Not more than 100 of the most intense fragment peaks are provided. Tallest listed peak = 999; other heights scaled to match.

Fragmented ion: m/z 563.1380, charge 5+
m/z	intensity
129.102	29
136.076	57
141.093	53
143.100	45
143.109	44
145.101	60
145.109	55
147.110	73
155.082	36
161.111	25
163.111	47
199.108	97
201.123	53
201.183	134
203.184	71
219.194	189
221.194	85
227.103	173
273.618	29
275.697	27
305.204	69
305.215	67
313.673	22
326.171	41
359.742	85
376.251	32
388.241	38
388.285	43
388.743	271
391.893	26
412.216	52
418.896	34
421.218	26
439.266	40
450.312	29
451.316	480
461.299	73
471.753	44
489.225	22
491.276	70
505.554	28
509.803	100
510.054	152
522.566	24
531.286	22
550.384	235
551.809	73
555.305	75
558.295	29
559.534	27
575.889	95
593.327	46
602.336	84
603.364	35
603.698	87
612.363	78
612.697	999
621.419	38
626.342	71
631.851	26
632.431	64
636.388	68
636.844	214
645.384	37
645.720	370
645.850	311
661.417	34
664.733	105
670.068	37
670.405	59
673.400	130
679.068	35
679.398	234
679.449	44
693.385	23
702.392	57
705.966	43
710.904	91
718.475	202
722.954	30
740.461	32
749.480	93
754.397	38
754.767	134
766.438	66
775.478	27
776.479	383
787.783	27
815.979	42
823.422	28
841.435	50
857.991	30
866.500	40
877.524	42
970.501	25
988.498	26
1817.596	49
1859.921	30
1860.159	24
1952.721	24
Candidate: [iTRAQ8plex]-ADGGRVLETSLK[iTRAQ8plex]VTPEVK[iTRAQ8plex] - 99%
Mods: an iTRAQ 8-plex tag on the N-terminus, an iTRAQ 8-plex tag on K12 and an iTRAQ 8-plex tag on K18
Elemental formula: C103[13C]21H215N32[15N]3O37
Intensity explained: 54%
Bond coverage: 11 of 17
Observed mass: 2810.654 Da
Stretches of unproven order: G3-E8, P15-E16
Annotated peaks:
m/z 199.108: int TP
m/z 201.123: int SL
m/z 227.103: int PE
m/z 275.697: y2++
m/z 305.215: tag ion
m/z 326.171: int PEV
m/z 376.251: b1
m/z 388.743: y4++
m/z 439.266: y5++
m/z 451.316: y1
m/z 491.276: b2
m/z 550.384: y2
m/z 551.809: b8++
m/z 559.534: precursor-H2O^5
m/z 593.327: b9-H2O++
m/z 602.336: b9++
m/z 612.697: b12+++
m/z 636.844: b10-H2O++
m/z 645.720: b13+++
m/z 645.850: b10++
m/z 661.417: y3-H2O
m/z 679.398: b14+++
m/z 693.385: b11-H2O++
m/z 702.392: b11++
m/z 754.767: b16+++
m/z 776.479: y4
m/z 787.783: b17+++
m/z 877.524: y5

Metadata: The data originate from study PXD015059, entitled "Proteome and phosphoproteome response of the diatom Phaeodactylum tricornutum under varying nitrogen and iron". The analysed material came from Phaeodactylum tricornutum. Conditions of this sample: material: cells; fraction: fraction 1. Instrument for these spectra: LTQ Orbitrap Velos.